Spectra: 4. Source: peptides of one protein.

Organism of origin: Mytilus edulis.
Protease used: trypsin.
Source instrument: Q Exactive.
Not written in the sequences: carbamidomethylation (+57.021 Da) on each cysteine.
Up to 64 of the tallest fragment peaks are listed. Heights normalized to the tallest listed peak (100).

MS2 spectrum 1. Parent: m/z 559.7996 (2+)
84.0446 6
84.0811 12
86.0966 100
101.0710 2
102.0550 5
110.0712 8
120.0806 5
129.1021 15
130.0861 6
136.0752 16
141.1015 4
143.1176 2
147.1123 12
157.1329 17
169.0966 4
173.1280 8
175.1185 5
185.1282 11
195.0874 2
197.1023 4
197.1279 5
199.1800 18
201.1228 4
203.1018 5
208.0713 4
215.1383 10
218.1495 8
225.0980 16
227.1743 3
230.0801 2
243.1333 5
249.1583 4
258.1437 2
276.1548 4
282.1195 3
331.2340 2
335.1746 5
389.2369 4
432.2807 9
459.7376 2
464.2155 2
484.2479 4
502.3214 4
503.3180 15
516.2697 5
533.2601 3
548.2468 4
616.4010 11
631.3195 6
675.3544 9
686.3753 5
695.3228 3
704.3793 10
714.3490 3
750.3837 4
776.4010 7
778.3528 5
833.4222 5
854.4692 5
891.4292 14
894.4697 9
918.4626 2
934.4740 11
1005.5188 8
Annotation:
84.0446 E-H2O immonium
84.0811 K-NH3 immonium
86.0966 L/I immonium
102.0550 E immonium
129.1021 y1-H2O+
130.0861 y1-NH3+
147.1123 y1+
157.1329 a2+
185.1282 b2+
258.1437 y2-H2O+
276.1548 y2+
389.2369 y3+
502.3214 y4+
686.3753 y6-H2O+
704.3793 y6+
833.4222 y7+
934.4740 y8+
Matches:
1. LATESDLLEK, 99%

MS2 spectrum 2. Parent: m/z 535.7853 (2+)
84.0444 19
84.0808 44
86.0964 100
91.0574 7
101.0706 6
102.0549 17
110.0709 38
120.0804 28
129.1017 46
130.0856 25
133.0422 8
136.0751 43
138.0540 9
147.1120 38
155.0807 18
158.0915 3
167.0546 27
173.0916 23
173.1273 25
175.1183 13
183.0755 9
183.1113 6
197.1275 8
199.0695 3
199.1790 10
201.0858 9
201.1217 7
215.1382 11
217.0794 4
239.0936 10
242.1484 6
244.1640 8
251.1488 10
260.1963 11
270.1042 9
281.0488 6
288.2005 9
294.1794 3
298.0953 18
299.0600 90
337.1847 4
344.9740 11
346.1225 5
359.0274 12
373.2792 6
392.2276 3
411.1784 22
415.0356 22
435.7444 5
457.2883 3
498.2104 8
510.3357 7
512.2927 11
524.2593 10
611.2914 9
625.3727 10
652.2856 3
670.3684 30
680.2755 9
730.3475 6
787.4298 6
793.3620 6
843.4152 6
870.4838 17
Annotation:
84.0444 E-H2O immonium
84.0808 K-NH3 immonium
86.0964 L/I immonium
102.0549 a1+
110.0709 H immonium
129.1017 y1-H2O+
130.0856 y1-NH3+
133.0422 C(cam) immonium
147.1120 y1+
173.0916 a2+
183.0755 b2-H2O+
201.0858 b2+
260.1963 y2+
270.1042 b3-H2O+
373.2792 y3+
392.2276 y6++
411.1784 int. ICH
435.7444 y7++
498.2104 int. SICH
510.3357 y4+
524.2593 int. ICHL
670.3684 y5+
680.2755 b6-H2O+
793.3620 b7-H2O+
870.4838 y7+
Matches:
1. EASICHLLK, 99%

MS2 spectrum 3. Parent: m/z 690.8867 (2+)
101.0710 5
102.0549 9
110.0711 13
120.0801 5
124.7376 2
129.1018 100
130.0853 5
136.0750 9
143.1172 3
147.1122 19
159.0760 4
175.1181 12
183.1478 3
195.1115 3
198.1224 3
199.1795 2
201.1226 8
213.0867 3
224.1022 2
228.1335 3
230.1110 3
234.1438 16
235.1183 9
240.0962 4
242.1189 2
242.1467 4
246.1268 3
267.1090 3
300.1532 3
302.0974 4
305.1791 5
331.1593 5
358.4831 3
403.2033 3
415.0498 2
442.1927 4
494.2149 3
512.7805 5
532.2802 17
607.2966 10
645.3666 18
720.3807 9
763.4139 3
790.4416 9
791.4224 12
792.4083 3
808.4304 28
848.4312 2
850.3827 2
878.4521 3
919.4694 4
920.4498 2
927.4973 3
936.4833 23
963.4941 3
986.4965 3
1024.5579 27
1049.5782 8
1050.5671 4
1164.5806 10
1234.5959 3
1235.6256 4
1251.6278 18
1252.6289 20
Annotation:
110.0711 H immonium
129.1018 y1-H2O+
130.0853 y1-NH3+
147.1122 y1+
201.1226 a2+
234.1438 y2+
305.1791 y3+
494.2149 int. PHCV
512.7805 y9++
607.2966 int. PHCVL
720.3807 int. PHCVLL
790.4416 y7+
927.4973 y8+
963.4941 b8+
1024.5579 y9+
Matches:
1. DLKPHCVLLASK, 99%

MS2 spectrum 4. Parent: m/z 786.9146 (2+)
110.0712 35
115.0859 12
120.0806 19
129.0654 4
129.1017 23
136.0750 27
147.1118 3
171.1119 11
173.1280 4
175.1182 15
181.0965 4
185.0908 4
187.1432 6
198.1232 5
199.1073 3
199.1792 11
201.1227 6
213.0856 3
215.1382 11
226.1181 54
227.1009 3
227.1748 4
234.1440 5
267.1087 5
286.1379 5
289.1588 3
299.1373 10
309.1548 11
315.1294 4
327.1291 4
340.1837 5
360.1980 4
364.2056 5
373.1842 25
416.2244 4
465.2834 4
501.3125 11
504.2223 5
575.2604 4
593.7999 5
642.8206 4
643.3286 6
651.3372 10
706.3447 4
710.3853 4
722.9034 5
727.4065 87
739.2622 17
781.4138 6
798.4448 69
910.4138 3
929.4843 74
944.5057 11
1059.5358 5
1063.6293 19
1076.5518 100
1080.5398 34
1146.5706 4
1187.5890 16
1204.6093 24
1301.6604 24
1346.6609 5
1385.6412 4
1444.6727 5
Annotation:
120.0806 F immonium
171.1119 b2+
175.1182 y1+
181.0965 int. TP-H2O
198.1232 int. PQ-CO
199.1073 int. TP
226.1181 int. PQ
227.1009 int. PE
289.1588 y2+
340.1837 int. PEI
373.1842 int. PQF
501.3125 y4+
504.2223 int. PQFM
575.2604 int. PQFMA
593.7999 y10-H2O++
642.8206 y11-NH3++
651.3372 y11++
710.3853 y6-NH3+
727.4065 y6+
781.4138 y7-NH3+
798.4448 y7+
929.4843 y8+
1076.5518 y9+
1187.5890 y10-NH3+
1204.6093 y10+
1301.6604 y11+
Matches:
1. IGTPQFMAPEIVNR, 99%

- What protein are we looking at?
  CASK (MEDL_45082, A0A8S3TFD3).

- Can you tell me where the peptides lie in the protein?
  EASICHLLK (110-118), DLKPHCVLLASK (189-200), IGTPQFMAPEIVNR (247-260), LATESDLLEK (855-864).

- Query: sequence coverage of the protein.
  Residues covered: 45; residues in the protein: 906; coverage: 5%.